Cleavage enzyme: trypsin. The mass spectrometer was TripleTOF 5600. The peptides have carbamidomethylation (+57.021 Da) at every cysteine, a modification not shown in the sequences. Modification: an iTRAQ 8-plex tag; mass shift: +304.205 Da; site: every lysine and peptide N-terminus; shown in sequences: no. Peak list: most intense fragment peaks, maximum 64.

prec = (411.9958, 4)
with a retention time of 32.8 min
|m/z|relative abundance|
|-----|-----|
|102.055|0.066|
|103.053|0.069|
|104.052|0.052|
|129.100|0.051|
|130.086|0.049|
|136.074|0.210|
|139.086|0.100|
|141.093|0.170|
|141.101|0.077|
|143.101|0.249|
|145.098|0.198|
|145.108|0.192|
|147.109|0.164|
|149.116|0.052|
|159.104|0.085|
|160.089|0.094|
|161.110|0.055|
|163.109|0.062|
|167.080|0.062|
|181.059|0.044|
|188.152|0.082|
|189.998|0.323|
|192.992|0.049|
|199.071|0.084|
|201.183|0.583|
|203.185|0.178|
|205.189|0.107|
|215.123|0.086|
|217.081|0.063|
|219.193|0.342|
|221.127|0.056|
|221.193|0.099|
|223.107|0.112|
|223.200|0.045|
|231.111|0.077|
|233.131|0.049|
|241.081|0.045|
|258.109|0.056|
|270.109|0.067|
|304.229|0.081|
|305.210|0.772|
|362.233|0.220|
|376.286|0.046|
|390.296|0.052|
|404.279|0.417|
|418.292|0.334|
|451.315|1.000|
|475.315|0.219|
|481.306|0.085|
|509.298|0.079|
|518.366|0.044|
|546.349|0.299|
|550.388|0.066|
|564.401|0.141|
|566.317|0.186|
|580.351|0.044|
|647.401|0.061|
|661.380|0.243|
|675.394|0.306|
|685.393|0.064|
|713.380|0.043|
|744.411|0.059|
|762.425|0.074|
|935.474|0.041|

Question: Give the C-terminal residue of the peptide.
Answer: K (lysine).

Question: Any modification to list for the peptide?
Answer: No, nothing to report.

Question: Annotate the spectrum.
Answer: 451.315 is y1, 305.210 is whole tag, 404.279 is b1, 546.349 is b3, 661.380 is b4, 475.315 is b2, 564.401 is y2, 762.425 is b5, 744.411 is b5-H2O, 258.109 is internal AAD, 376.286 is a1

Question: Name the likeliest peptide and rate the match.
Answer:
1. VAADTFTALK (0.99)